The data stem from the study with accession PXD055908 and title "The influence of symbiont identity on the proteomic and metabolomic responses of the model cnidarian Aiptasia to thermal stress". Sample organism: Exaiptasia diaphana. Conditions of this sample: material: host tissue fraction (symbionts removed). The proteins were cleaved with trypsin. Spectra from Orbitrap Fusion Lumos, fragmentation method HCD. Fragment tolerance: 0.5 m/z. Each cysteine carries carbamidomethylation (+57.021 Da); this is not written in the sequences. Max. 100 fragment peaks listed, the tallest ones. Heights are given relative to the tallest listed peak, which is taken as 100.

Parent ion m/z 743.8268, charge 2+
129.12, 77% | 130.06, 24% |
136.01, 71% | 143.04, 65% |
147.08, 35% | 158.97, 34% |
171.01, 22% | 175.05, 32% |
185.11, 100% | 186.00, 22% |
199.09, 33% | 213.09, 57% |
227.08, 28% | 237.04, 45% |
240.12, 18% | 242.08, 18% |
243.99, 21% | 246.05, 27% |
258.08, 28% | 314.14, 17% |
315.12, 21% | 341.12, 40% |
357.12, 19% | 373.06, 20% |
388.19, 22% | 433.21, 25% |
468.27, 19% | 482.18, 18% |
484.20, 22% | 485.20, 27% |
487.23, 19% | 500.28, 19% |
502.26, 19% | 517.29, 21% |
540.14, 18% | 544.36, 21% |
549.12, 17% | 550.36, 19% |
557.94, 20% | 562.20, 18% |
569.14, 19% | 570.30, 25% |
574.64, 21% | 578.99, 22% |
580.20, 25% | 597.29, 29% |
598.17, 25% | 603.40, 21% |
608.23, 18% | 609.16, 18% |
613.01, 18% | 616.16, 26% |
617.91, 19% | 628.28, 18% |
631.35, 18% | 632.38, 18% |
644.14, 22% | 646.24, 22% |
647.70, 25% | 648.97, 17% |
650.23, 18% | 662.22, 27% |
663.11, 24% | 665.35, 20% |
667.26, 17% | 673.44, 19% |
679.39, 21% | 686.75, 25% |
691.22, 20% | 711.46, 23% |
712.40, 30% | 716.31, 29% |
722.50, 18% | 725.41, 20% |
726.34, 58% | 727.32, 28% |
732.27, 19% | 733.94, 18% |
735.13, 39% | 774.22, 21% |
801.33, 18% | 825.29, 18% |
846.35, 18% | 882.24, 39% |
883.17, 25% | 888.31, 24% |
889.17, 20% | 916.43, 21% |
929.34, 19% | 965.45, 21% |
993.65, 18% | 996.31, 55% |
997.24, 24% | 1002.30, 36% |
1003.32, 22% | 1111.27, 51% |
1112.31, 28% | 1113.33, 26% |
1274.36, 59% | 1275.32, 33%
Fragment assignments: y_1 at 175.05, y_7 at 882.24, y_8 at 996.31, y_9 at 1111.27, y_10 at 1274.36, b_2 at 213.09, a_2 at 185.11, y_5-H2O or b_6-H2O at 644.14, y_5 or b_6 at 662.22, y_6 or b_7 at 825.29, p-H2O++ at 735.13, immonium Y at 136.01, y_7 isotope at 883.17, y_8 isotope at 997.24, y_9 isotope at 1112.31, y_10 isotope at 1275.32
Match: IVYDNGYNDEER
Conf.: confident
Mods: none
Theoretical neutral mass: 1485.6372 Da
Mass error: +1.2 ppm
Share of listed intensity explained: 25%
Bonds covered: 5 of 11
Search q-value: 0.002
Protein match: Uncharacterized protein (A0A913WSE2)
Location: 62-73
Protein's organism: Exaiptasia diaphana